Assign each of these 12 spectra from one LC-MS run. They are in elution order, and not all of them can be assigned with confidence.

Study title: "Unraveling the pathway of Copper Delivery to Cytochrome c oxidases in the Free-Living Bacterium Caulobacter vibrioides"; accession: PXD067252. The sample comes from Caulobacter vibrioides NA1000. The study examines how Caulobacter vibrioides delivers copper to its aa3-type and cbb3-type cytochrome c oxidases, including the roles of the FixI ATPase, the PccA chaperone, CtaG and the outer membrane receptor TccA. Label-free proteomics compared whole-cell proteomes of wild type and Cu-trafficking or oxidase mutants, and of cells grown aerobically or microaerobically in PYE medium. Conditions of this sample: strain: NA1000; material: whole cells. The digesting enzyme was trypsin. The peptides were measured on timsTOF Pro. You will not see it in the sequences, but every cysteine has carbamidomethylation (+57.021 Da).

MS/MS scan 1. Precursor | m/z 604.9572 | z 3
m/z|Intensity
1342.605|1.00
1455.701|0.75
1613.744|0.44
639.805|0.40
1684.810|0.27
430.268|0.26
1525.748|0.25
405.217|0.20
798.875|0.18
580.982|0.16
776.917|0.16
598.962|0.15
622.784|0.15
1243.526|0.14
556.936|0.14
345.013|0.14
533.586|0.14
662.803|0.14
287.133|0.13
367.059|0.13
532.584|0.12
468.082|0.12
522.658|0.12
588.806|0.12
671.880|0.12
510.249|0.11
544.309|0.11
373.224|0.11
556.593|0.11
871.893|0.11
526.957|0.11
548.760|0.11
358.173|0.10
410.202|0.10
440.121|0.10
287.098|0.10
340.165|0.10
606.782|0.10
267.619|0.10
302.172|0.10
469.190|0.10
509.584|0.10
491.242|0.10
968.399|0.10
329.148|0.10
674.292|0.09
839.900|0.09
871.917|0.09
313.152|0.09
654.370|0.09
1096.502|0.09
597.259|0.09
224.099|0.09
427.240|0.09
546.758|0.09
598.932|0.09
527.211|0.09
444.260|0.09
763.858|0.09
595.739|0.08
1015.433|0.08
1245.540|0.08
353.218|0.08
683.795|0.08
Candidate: AGASAIVM[Oxidation]DDGHQNPSVK
Est. probability: 99%
Mods: oxidation on M8
Matched intensity: 47%
What each peak is:
430.268: y4
544.309: y5
405.217: y7²⁺
491.242: y9²⁺
1096.502: y10
548.760: y10²⁺
1243.526: y11
1342.605: y12
1455.701: y13
763.858: y14²⁺
1613.744: y15
1684.810: y16
287.133: b4
358.173: b5
654.370: y6-H2O
662.803: y12-H2O²⁺
798.875: y15-NH3²⁺
340.165: b5-H2O
683.795: b14-NH3²⁺
598.962: parent-H2O³⁺

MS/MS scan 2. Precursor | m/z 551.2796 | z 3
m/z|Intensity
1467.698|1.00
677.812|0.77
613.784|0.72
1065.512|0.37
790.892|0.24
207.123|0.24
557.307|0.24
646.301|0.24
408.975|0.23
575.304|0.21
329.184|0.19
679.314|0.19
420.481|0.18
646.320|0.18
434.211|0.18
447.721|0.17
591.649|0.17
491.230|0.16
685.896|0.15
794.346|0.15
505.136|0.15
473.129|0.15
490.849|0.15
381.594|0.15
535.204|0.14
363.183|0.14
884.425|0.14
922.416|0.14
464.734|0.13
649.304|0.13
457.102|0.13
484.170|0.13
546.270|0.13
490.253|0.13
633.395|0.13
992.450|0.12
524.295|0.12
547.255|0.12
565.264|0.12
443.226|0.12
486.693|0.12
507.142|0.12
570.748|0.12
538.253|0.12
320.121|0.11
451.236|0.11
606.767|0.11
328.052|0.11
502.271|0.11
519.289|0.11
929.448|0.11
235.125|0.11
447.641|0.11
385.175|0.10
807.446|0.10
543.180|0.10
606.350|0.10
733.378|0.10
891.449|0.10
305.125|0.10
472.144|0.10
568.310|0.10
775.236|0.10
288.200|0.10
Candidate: ALIGAPHAQGDGEM[Oxidation]LR
Est. probability: 98%
Mods: oxidation on M14
Matched intensity: 36%
What each peak is:
288.200: y2
992.450: y9
565.264: y10²⁺
613.784: y11²⁺
649.304: y12²⁺
677.812: y13²⁺
1467.698: y14
790.892: y15²⁺
546.270: y4-H2O
547.255: y4-NH3
557.307: y5-CH4SO
1065.512: y10-CH4SO

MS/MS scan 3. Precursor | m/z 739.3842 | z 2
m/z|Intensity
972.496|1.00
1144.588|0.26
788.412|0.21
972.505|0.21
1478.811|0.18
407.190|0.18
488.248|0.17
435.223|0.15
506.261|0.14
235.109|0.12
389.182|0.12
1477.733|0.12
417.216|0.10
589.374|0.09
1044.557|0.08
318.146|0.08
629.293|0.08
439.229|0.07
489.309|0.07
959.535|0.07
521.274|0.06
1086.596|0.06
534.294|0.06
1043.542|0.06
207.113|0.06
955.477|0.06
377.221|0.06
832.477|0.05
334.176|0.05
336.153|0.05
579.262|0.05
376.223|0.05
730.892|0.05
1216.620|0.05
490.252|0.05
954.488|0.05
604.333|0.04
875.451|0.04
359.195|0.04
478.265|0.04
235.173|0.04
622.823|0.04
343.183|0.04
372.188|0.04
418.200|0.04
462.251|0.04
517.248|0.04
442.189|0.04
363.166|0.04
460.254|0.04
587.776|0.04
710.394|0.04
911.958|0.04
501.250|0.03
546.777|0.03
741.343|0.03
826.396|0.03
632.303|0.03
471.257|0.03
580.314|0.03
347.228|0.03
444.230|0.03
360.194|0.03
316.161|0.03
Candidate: YAVTAPSPSAADSLK
Est. probability: 99%
Mods: none
Matched intensity: 50%
What each peak is:
347.228: y3
462.251: y4
604.333: y6
788.412: y8
875.451: y9
972.496: y10
1043.542: y11
1144.588: y12
235.109: b2
334.176: b3
435.223: b4
506.261: b5
954.488: y10-H2O
955.477: y10-NH3
316.161: b3-H2O
417.216: b4-H2O
488.248: b5-H2O
207.113: a2
478.265: a5
442.189: PSAAD internal

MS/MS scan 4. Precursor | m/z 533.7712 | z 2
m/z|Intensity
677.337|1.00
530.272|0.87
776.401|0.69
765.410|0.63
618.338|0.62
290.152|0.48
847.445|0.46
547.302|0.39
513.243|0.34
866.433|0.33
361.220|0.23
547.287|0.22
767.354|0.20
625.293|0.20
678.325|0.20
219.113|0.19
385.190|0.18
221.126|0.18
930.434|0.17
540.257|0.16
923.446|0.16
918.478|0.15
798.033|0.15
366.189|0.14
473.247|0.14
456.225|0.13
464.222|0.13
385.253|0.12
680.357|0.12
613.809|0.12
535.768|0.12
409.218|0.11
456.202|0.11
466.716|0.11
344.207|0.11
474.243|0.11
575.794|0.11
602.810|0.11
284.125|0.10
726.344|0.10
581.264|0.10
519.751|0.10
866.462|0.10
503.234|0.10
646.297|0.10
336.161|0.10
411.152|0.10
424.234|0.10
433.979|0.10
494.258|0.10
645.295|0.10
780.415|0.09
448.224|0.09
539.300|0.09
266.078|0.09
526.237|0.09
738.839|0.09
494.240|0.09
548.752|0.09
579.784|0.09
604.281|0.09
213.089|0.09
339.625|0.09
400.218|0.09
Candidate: EATFAFQPR
Est. probability: 99%
Mods: none
Matched intensity: 22%
What each peak is:
547.302: y4
618.338: y5
765.410: y6
866.462: y7
530.272: y4-NH3
284.125: b3-H2O
494.240: FAFQ internal

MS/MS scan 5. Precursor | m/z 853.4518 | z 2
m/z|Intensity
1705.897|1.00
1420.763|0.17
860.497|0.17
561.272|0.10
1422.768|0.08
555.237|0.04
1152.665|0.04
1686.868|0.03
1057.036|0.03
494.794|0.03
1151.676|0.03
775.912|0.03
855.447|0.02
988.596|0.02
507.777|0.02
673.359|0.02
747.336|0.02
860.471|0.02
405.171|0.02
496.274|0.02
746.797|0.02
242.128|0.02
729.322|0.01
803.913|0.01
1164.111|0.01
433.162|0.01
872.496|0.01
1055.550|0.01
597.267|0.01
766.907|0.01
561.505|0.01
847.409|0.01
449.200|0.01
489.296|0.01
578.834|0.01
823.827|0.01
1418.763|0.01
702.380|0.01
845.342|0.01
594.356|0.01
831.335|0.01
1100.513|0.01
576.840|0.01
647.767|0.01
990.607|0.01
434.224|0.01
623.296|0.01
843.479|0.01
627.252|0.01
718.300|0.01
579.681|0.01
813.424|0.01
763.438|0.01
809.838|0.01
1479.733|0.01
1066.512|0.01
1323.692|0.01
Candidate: VGEPGDYKPGIAALYR
Est. probability: 90%
Mods: none
Matched intensity: 22%
What each peak is:
763.438: y7
860.497: y8
988.596: y9
494.794: y9²⁺
1151.676: y10
1323.692: y12
1420.763: y13
803.913: y15²⁺
555.237: b6
718.300: b7
843.479: y8-NH3
702.380: y13-NH3²⁺

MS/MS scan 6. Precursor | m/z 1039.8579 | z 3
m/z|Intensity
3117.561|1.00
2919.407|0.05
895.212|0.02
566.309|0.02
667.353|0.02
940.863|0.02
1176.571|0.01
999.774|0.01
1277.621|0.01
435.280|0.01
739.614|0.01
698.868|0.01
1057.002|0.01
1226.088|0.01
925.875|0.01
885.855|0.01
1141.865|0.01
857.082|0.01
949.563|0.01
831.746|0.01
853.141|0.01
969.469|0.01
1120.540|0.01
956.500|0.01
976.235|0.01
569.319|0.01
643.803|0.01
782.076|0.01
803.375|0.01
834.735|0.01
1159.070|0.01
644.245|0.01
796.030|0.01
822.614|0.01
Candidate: VVHVMTHDSIGLGEDGPTHQPVEHVASLR
Est. probability: 60%
What each peak is:
1226.088: y23²⁺
2919.407: y27
566.309: b5
667.353: b6
1176.571: b11

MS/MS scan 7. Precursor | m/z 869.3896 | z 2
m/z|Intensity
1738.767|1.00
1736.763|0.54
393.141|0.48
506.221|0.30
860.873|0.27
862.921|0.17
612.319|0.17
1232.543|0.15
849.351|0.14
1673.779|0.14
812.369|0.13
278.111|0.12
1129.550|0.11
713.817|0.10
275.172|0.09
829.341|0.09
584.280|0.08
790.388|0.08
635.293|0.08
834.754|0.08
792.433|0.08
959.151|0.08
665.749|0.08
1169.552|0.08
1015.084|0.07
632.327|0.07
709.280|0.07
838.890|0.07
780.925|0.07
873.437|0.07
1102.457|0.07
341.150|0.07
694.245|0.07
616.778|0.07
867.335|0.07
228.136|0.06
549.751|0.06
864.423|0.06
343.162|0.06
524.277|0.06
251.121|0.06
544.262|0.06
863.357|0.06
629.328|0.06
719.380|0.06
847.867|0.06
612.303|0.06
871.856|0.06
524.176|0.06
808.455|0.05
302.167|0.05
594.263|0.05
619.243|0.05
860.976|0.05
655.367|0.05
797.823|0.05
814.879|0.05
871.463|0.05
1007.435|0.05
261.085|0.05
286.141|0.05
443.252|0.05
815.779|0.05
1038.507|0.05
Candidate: NYDIMNDLM[Oxidation]SGGVHR
Est. probability: 60%
Other possibilities: NYDIM[Oxidation]NDLMSGGVHR (prob. 30%)
Positional isomers that this scan does not fully resolve.
What each peak is, assuming the first:
612.319: y6
1232.543: y11
616.778: y11²⁺
812.369: y14²⁺
278.111: b2
393.141: b3
506.221: b4
261.085: b2-NH3
619.243: b5-H2O
860.873: parent-NH3²⁺
343.162: NDL internal

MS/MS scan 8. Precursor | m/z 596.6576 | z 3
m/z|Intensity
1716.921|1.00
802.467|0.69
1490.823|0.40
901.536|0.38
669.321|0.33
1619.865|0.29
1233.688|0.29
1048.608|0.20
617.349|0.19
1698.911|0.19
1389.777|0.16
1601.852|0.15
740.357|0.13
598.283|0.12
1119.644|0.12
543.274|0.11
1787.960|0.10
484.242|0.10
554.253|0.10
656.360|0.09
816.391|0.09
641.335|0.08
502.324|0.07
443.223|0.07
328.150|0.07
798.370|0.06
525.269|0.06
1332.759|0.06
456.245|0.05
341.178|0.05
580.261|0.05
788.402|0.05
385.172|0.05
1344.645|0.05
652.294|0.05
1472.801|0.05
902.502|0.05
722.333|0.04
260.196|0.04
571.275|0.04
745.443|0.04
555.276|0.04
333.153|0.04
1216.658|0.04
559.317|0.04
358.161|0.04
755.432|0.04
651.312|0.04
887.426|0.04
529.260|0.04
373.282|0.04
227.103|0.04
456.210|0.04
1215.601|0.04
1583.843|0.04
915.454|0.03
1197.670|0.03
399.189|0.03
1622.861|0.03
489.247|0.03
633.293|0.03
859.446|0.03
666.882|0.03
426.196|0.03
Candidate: APETGVNAFVGKDELLK
Est. probability: 99%
Mods: none
Matched intensity: 79%
What each peak is:
260.196: y2
373.282: y3
502.324: y4
617.349: y5
745.443: y6
802.467: y7
901.536: y8
1048.608: y9
1119.644: y10
1233.688: y11
1332.759: y12
666.882: y12²⁺
1389.777: y13
1490.823: y14
1619.865: y15
1716.921: y16
399.189: b4
456.210: b5
555.276: b6
669.321: b7
740.357: b8
887.426: b9
1216.658: y11-NH3
1472.801: y14-H2O
1601.852: y15-H2O
1698.911: y16-H2O
651.312: b7-H2O
652.294: b7-NH3
1787.960: parent
227.103: PE internal
328.150: PET internal
358.161: DEL internal
385.172: PETG internal
484.242: PETGV internal
598.283: PETGVN internal

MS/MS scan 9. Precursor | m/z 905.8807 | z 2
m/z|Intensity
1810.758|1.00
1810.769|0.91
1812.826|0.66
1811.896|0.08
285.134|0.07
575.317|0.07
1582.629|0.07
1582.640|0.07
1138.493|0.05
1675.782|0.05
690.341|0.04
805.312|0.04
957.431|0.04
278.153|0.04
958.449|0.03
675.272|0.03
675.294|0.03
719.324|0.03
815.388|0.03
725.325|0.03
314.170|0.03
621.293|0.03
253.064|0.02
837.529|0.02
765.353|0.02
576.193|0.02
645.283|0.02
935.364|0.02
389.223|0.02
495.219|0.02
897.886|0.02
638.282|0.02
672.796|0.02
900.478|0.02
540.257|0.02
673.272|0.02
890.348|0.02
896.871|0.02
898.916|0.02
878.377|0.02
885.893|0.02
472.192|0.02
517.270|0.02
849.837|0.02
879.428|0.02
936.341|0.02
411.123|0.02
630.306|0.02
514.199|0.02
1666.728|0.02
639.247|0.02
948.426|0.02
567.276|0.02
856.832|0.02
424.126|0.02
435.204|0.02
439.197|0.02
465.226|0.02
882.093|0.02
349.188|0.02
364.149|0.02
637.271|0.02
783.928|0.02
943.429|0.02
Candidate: IDFCHMMADDETLGR
Est. probability: 90%
Mods: only the fixed ones
Matched intensity: 32%
What each peak is:
575.317: y5
690.341: y6
1138.493: y10
638.282: y11²⁺
1582.640: y13
673.272: b5
935.364: b7
495.219: y9-H2O²⁺
645.283: a5
896.871: parent-H2O²⁺
1810.758: parent

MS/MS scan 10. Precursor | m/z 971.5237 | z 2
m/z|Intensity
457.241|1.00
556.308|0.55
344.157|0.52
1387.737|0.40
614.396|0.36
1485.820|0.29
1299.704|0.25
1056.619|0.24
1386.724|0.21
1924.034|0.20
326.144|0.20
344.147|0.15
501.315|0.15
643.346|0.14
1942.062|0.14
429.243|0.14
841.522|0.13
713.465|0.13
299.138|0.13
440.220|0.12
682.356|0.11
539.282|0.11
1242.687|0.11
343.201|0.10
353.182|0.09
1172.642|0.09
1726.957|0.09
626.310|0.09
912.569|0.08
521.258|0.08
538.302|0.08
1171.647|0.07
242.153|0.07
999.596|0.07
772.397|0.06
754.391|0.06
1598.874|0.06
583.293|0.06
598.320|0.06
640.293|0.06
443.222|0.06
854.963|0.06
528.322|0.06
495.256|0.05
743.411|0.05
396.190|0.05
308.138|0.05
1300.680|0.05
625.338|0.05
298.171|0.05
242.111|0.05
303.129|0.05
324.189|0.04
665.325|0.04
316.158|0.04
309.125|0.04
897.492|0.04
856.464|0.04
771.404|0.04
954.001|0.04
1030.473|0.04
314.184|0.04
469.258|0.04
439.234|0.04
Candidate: NTQIVSGADGSAQVLNIVR
Est. probability: 99%
Mods: none
Matched intensity: 70%
What each peak is:
501.315: y4
614.396: y5
713.465: y6
841.522: y7
912.569: y8
999.596: y9
1056.619: y10
1171.647: y11
1242.687: y12
1299.704: y13
1386.724: y14
1485.820: y15
743.411: y15²⁺
1598.874: y16
1726.957: y17
344.157: b3
457.241: b4
556.308: b5
643.346: b6
771.404: b8
1030.473: b11
854.963: y17-H2O²⁺
326.144: b3-H2O
439.234: b4-H2O
440.220: b4-NH3
538.302: b5-H2O
539.282: b5-NH3
625.338: b6-H2O
626.310: b6-NH3
682.356: b7-H2O
316.158: a3
242.153: QI internal
343.201: TQI internal
1172.642: y11 iso1

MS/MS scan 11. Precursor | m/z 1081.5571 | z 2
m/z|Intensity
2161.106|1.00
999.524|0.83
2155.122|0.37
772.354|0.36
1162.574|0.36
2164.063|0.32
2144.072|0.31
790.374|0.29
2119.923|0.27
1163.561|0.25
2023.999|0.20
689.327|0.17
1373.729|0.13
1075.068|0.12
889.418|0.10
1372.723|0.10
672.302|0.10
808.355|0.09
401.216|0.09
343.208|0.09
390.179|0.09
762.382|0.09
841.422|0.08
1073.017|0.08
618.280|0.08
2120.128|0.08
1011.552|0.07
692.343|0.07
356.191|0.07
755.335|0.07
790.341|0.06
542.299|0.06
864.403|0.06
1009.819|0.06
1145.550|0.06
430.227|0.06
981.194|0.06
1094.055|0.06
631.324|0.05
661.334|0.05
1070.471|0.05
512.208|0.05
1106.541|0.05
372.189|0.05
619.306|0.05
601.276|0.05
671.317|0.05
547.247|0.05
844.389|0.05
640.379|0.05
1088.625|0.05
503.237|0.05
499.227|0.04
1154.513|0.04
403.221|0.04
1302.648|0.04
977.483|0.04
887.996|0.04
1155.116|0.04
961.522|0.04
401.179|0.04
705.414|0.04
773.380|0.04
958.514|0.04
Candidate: AFNGLDATPLYPPIYQPER
Est. probability: 90%
Mods: none
Matched intensity: 41%
What each peak is:
401.216: y3
692.343: y5
999.524: y8
1162.574: y9
1372.723: y11
390.179: b4
618.280: b6
689.327: b7
790.374: b8
1163.561: b11
671.317: b7-H2O
672.302: b7-NH3
772.354: b8-H2O
1145.550: b11-H2O
661.334: a7
762.382: a8
1073.017: parent-NH3²⁺
1373.729: y11 iso1

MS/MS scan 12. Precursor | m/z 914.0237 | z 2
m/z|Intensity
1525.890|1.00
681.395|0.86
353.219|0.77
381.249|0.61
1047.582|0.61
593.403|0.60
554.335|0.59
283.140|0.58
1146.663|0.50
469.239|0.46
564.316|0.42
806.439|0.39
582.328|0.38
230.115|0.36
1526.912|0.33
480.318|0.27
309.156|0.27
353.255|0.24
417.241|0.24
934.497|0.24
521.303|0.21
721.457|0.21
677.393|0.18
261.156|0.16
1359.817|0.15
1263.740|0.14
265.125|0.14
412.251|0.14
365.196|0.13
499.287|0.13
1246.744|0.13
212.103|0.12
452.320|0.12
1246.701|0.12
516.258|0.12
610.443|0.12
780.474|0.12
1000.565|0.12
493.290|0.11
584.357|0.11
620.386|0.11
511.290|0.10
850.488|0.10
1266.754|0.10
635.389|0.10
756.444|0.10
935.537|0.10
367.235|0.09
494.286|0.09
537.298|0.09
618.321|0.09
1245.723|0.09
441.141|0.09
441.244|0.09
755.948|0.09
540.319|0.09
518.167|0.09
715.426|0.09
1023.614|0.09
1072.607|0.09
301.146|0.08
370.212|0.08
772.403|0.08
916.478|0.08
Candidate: AASAPAIVVIQEIFGVNK
Est. probability: 99%
Mods: none
Matched intensity: 64%
What each peak is:
261.156: y2
417.241: y4
564.316: y5
677.393: y6
806.439: y7
934.497: y8
1047.582: y9
1146.663: y10
1245.723: y11
715.426: y13²⁺
1526.912: y14
230.115: b3
301.146: b4
469.239: b6
582.328: b7
681.395: b8
780.474: b9
1263.740: b13
916.478: y8-H2O
212.103: b3-H2O
283.140: b4-H2O
1246.701: b13-NH3
441.244: a6
554.335: a7
353.219: APAI internal
381.249: PAIV internal
480.318: PAIVV internal
593.403: PAIVVI internal